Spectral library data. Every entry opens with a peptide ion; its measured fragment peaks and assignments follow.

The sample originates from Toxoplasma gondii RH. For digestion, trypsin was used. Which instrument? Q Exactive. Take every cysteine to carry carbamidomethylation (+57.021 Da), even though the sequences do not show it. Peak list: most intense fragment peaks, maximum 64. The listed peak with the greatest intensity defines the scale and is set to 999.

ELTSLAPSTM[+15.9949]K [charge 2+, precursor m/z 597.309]
101.071 = 150; 102.055 = 121 (a1);
110.072 = 286; 120.081 = 198;
129.102 = 359 (y1-H2O); 136.076 = 73;
147.113 = 71 (y1); 159.092 = 128;
169.134 = 60; 171.076 = 80 (internal TS-H2O);
173.128 = 155 (internal SL-CO); 175.119 = 88;
189.087 = 56 (internal TS); 197.129 = 184;
201.123 = 118 (internal SL); 215.139 = 728 (a2);
221.104 = 63; 223.155 = 191;
225.124 = 129 (b2-H2O); 226.154 = 91;
230.150 = 57 (y2-CH4SO); 232.141 = 97;
243.134 = 270 (b2); 249.098 = 141;
251.150 = 151; 284.161 = 128;
294.148 = 60 (y2); 326.171 = 218 (b3-H2O);
331.209 = 132; 344.181 = 57 (b3);
367.198 = 71; 377.182 = 296 (y3-H2O);
395.193 = 359 (y3); 413.203 = 177 (b4-H2O);
430.278 = 141; 467.739 = 99;
471.226 = 74; 508.277 = 140;
515.282 = 368 (y5-CH4SO); 526.285 = 74 (b5-H2O);
561.273 = 72 (y5-H2O); 579.281 = 999 (y5);
586.319 = 270 (y6-CH4SO); 591.645 = 61;
591.978 = 69; 616.363 = 70;
617.360 = 111; 632.303 = 76 (y6-H2O);
650.317 = 654 (y6); 699.403 = 107 (y7-CH4SO);
706.863 = 63; 717.405 = 70;
718.404 = 76; 741.401 = 94;
741.901 = 150; 760.359 = 130;
763.403 = 262 (y7); 786.435 = 105 (y8-CH4SO);
831.400 = 98; 847.451 = 62;
850.431 = 256 (y8); 887.486 = 174 (y9-CH4SO);
934.471 = 211; 951.481 = 261 (y9)
Confidence: 99%

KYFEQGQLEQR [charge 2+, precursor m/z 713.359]
101.071 = 45 (imm Q); 101.108 = 42 (a1);
110.071 = 148; 120.081 = 56 (imm F);
129.102 = 999; 133.043 = 50;
136.076 = 235 (imm Y); 175.119 = 240 (y1);
185.165 = 187; 197.127 = 48;
210.025 = 65; 213.160 = 115;
215.139 = 116; 229.118 = 64;
247.144 = 138; 258.145 = 49;
274.155 = 47 (b2-H2O); 283.143 = 142;
292.165 = 153 (b2); 303.178 = 319 (y2);
342.202 = 147; 421.222 = 123 (b3-H2O);
432.218 = 109 (y3); 439.233 = 57 (b3);
545.304 = 154 (y4); 560.276 = 114;
630.300 = 232; 704.348 = 67 (p-H2O^2);
704.836 = 192 (p-NH3^2); 708.406 = 57;
722.096 = 56; 730.383 = 408 (y6);
755.440 = 115; 756.438 = 127;
802.462 = 280; 802.791 = 391;
803.124 = 251; 835.806 = 59;
858.436 = 300 (y7); 878.836 = 134;
964.565 = 65; 965.065 = 114;
987.483 = 381 (y8); 1123.525 = 63;
1134.550 = 721 (y9); 1297.620 = 564 (y10);
1298.606 = 130
Confidence: 99%